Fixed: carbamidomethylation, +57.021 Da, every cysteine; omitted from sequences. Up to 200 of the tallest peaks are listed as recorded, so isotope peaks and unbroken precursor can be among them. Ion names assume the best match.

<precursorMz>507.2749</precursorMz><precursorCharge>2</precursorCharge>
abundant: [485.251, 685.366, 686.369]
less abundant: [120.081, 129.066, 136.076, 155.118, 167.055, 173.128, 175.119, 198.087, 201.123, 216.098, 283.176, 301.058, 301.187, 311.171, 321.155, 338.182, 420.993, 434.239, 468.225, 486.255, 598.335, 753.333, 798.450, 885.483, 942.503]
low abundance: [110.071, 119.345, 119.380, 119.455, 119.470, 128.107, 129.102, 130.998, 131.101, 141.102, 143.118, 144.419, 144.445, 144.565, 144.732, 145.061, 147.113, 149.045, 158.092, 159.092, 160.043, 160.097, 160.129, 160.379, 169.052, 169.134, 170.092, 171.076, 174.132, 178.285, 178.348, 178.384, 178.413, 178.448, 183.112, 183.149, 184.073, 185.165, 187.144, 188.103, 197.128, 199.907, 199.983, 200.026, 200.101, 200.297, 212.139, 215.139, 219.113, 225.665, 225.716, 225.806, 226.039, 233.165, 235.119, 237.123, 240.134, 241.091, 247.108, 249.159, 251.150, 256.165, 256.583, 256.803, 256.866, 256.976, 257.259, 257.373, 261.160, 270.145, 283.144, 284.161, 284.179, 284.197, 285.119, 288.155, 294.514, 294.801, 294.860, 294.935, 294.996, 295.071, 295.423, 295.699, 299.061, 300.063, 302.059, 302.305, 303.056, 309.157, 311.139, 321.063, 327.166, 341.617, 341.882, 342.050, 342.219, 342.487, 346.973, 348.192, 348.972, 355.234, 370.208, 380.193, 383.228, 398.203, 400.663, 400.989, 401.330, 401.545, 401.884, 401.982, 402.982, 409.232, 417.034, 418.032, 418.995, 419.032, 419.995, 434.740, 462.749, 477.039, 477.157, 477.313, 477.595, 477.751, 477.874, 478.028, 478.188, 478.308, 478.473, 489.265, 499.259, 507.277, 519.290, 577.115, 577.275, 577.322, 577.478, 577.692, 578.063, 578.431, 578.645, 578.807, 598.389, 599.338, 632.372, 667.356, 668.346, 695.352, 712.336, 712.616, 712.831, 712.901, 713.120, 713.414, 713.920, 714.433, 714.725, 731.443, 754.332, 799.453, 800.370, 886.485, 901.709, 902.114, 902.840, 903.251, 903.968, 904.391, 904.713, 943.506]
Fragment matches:
- 175.119: y1 +R
- 338.182: y2 +Y
- 485.251: y3 +F
- 598.335: y4 +I
- 685.366: y5 +S
- 798.450: y6 +I
- 885.483: y7 +S
- 942.503: y8 +G
- 129.066: b2 +AG
- 216.098: b3 +S
- 158.092: y1-NH3
- 321.155: y2-NH3
- 468.225: y3-NH3
- 667.356: y5-H2O
- 668.346: y5-NH3
- 434.239: y7-H2O^2
- 462.749: y8-H2O^2
- 198.087: b3-H2O
- 311.171: b4-H2O
- 398.203: b5-H2O
- 188.103: a3
- 507.277: precursor^2
- 145.061: internal-GS
- 173.128: internal-SI-CO
- 183.112: internal-SI-H2O
- 201.123: internal-SI
- 233.165: internal-IF-CO
- 261.160: internal-IF
- 270.145: internal-SIS-H2O
- 283.144: internal-FY-CO
- 288.155: internal-SIS
- 311.139: internal-FY
- 348.192: internal-SIF
- 120.081: immonium F
- 136.076: immonium Y
- 174.132: internal-SI-CO+i
- 434.740: y7-H2O^2+i
- 486.255: y3+i
- 599.338: y4+i
- 686.369: y5+i
- 799.453: y6+i
- 886.485: y7+i
- 943.506: y8+i
Interpretation: AGSISIFYR (prob. 0.99)
Formula: C47H72N12O13 | Monoisotopic mass: 1012.5342 Da | Precursor error: +1.1 ppm | Backbone bonds with an ion: 8 of 8 | Protein: Multifunctional fusion protein (A0A0F7STK2) | Observed mass: 1012.535 Da

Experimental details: This one is from Phaffia rhodozyma. Enzyme: trypsin. The mass spectrometer used was Q Exactive HF-X, with HCD as the fragmentation method.